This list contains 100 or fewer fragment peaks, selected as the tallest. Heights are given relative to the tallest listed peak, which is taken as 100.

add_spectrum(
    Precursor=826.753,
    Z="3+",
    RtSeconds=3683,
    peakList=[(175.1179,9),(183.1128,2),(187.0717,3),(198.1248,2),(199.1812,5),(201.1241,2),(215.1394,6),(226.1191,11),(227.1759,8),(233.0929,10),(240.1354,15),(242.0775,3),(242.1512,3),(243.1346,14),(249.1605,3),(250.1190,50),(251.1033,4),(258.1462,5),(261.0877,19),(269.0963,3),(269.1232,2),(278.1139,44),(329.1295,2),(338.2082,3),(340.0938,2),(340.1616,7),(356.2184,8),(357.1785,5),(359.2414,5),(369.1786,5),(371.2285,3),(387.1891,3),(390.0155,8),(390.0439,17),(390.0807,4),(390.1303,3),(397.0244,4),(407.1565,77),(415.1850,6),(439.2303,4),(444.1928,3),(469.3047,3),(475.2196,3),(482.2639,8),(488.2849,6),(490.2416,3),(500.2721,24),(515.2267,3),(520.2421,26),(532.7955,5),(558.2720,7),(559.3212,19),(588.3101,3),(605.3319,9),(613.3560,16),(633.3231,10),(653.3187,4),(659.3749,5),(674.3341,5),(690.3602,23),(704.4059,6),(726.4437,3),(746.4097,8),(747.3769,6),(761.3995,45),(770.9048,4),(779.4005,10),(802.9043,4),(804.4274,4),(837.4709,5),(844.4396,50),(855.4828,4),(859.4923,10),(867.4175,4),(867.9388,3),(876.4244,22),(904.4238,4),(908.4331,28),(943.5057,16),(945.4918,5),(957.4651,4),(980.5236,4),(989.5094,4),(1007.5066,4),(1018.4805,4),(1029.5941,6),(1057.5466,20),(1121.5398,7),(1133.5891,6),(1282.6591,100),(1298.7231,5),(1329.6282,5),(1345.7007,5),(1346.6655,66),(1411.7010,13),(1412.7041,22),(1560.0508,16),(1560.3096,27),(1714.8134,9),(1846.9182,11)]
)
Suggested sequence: NYELILEKEPQNVM[+15.9949]AMAELAR (0.99)
Matched intensity: 71%; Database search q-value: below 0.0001
Fragment annotation:
y12-CH4SO: 1282.66
b3: 407.16
y12: 1346.67
y8-CH4SO: 844.44
a2: 250.12
y7: 761.40
b2: 278.11
y8: 908.43
b4: 520.24
internal LEKE: 500.27
y6: 690.36
y13-CH4SO iso1: 1412.70
y10-CH4SO: 1057.55
y5: 559.32
b2-NH3: 261.09
y9-CH4SO: 943.51
internal EK-H2O: 240.14
internal EL: 243.13
y13-CH4SO: 1411.70
internal PQ: 226.12
b5: 633.32
y1: 175.12
y15-H2O: 1714.81
a5: 605.33
internal LI: 227.18
b6: 746.41
internal ELI: 356.22
internal PQN: 340.16
y10: 1121.54
y4: 488.28
internal EL-CO: 215.14
y12-NH3: 1329.63
y3: 359.24
internal EK: 258.15
internal LI-CO: 199.18
internal EKE-H2O: 369.18
y9: 1007.51
internal PQNV: 439.23
internal ELI-H2O: 338.21
b3-NH3: 390.13
internal LEK: 371.23
internal EKE: 387.19
internal ELIL: 469.30
internal PQ-CO: 198.12

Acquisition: Sample details: organism: Treponema phagedenis; material: cell pellet. Digested with trypsin. The mass spectrometer used for acquisition was Q Exactive.